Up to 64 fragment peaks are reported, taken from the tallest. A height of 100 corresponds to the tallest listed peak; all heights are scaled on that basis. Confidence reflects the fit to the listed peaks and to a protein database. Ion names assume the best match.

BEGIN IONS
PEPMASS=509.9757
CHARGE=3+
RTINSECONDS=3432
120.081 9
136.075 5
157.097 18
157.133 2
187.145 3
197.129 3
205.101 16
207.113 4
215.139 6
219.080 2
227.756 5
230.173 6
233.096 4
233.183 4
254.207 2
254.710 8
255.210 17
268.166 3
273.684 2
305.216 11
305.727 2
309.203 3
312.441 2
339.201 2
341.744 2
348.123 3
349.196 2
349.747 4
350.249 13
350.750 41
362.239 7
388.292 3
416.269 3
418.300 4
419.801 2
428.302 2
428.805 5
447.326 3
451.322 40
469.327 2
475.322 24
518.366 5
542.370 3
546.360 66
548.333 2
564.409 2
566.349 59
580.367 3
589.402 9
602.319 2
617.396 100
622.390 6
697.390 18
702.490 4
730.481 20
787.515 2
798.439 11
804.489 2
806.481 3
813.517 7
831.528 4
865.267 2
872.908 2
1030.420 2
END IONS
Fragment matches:
mz,ion
451.322,y1
566.349,y2
697.390,y3
349.196,y3^2
798.439,y4
362.239,b1
475.322,b2
546.360,b3
617.396,b4
730.481,b5
831.528,b6
548.333,y2-H2O
813.517,b6-H2O
447.326,a2
518.366,a3
589.402,a4
702.490,a5
187.145,internal-IT-CO
197.129,internal-IT-H2O
205.101,internal-TM-CO
215.139,internal-IT
233.096,internal-TM
348.123,internal-TMD
305.216,intact tag
Candidate sequences:
1. [TMTpro]-GLAAITMDK[TMTpro] (confidence 0.99)
PTMs: a TMTpro tag on the N-terminus and a TMTpro tag on K9 | Calculated mass: 1526.8987 Da | Matched intensity: 68% | Bond coverage: 8 of 8 | Source protein: Intermembrane lipid transfer protein VPS13C (VPS13C, Q709C8) | Location: 3488-3496 | Taxon: Homo sapiens | Measured neutral mass: 1526.905 Da | Residues the ladder does not order: none

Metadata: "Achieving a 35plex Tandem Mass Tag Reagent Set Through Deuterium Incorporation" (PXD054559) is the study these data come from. Origin (species): Homo sapiens. Recorded for this sample: material: cells. Proteolysis was carried out with trypsin. Fragmentation type: HCD.